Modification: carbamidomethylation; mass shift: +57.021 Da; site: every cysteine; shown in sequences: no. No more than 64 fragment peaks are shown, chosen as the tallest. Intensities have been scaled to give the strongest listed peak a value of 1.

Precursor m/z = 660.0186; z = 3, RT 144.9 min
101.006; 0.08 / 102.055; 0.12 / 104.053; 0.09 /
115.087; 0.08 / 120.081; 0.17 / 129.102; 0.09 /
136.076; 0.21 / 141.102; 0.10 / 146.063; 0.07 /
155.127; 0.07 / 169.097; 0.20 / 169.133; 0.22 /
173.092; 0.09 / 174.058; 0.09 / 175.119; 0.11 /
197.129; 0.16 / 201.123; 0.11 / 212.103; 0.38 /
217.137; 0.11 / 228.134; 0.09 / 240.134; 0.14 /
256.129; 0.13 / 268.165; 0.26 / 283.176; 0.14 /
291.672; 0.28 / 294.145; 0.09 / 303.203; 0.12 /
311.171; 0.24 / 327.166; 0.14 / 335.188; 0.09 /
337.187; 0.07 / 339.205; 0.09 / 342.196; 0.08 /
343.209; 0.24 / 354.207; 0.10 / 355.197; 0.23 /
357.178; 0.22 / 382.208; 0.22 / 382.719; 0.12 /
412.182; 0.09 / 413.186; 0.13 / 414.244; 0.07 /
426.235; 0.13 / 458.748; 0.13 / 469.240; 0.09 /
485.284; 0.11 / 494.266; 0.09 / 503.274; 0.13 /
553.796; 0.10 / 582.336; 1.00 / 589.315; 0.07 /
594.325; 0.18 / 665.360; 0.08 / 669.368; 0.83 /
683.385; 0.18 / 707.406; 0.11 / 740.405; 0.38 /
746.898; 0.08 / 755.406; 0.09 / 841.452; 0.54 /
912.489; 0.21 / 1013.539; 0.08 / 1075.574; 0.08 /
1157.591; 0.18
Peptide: (carb)-APVASPAALGSTATASPAAPAR
Posterior probability: 0.99
Other contenders: none found
Theoretical neutral mass: 1977.0280 Da
Precursor error: +3.0 ppm
Explained intensity: 68%
Bond coverage: 15 of 21
Neutral mass: 1977.034 Da
Peak identities:
175.119: y1+
343.209: y3+
414.244: y4+
485.284: y5+
582.336: y6+
291.672: y6++
669.368: y7+
335.188: y7++
740.405: y8+
841.452: y9+
912.489: y10+
1013.539: y11+
1157.591: y13+
755.406: y17++
212.103: b2+
311.171: b3+
382.208: b4+
469.240: b5+
746.898: y17-NH3++
283.176: a3+
141.102: PA-CO internal
169.097: PA internal
169.133: PV-CO internal
173.092: TA internal
197.129: PV internal
240.134: PAA internal
256.129: ASP internal
268.165: PVA internal
327.166: ASPA internal
337.187: PAAP internal
355.197: PVAS internal
357.178: TASP internal

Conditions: Sample source (organism): Homo sapiens. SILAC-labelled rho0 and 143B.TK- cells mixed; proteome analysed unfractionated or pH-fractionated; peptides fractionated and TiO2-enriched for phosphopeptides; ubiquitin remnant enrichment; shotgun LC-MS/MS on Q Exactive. Sample conditions: material: cells; strain: 143B.TK- and its rho0 derivative (mixed); method: SILAC labelling, Q Exactive; silac mix: rho0 cells versus parental 143B.TK- cells. Enzyme used for proteolysis: trypsin. Fragmented using HCD.